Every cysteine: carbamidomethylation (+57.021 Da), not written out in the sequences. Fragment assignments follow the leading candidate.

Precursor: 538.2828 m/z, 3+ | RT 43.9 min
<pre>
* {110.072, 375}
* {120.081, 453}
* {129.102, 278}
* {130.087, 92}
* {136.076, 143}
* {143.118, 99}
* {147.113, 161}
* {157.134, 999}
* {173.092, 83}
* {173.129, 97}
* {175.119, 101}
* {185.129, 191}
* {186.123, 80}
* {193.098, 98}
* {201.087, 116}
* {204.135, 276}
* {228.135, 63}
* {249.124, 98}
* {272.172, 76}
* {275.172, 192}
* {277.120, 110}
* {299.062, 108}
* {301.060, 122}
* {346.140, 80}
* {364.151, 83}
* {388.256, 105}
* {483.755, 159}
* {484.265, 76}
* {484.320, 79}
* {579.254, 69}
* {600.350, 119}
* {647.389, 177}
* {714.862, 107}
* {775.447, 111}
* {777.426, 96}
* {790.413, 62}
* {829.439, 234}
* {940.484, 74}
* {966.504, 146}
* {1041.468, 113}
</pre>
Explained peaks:
| m/z | ion |
|---|---|
| 110.072 | imm. H |
| 120.081 | imm. F |
| 129.102 | y1-H2O |
| 130.087 | y1-NH3 |
| 147.113 | y1 |
| 157.134 | a2 |
| 173.092 | internal TA |
| 185.129 | b2 |
| 186.123 | y2-H2O |
| 204.135 | y2 |
| 249.124 | internal FE-CO |
| 275.172 | y3 |
| 277.120 | internal FE |
| 346.140 | internal FES-H2O |
| 364.151 | internal FES |
| 388.256 | y4 |
| 483.755 | y10^2 |
| 714.862 | y14^2 |
| 829.439 | y9 |
| 966.504 | y10 |
Peptide call: AIFESVHGTAPDIAGK
Match probability: 0.90
Mods: none; Precursor error: +0.6 ppm; Backbone bonds with an ion: 7 of 15; Source protein: Isocitrate dehydrogenase [NAD] subunit alpha, mitochondrial (IDH3A, P50213); Residues: 284-299; Observed mass: 1611.827 Da; Order not shown by the fragments: A1-I2, F3-V6, G8-D12

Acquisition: Source species: Homo sapiens. Sample details: material: liver tissue; method: LC-MS/MS, Q Exactive HF. Precursors were fragmented using HCD.